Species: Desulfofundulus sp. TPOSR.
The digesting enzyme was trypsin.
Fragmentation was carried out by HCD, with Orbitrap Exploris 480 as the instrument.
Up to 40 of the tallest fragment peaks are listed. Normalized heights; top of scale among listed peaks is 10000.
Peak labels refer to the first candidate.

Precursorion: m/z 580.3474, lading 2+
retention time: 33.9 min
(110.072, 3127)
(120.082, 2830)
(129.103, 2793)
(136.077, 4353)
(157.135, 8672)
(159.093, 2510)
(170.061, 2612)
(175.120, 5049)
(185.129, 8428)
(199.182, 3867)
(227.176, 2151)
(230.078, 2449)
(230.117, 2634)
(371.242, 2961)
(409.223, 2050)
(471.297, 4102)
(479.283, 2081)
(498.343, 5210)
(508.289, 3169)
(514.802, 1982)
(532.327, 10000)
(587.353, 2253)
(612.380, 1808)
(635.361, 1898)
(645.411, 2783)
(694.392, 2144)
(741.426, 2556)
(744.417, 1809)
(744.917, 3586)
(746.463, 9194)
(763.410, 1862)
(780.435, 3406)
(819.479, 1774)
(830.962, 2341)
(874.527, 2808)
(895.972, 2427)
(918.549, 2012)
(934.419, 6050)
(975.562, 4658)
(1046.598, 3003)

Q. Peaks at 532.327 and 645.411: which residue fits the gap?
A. Here the gap is 113.084, a match for leucine or isoleucine (L/I) with its residue mass of 113.084.

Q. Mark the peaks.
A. y1 (175.120) | y4 (532.327) | y5 (645.411) | y6 (746.463) | y7 (874.527) | y8 (975.562) | y9 (1046.598) | b2 (185.129) | y8-H2O^2 (479.283) | y9-H2O^2 (514.802) | a2 (157.135) | int LPFL (471.297) | imm. F (120.082)

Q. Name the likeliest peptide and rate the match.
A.
1. IATQTLPFLR | very strong

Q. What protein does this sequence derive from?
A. histidine kinase (SAMN02745219_01202, A0A1M6EHM0, Desulfofundulus thermosubterraneus), residues 209 to 218.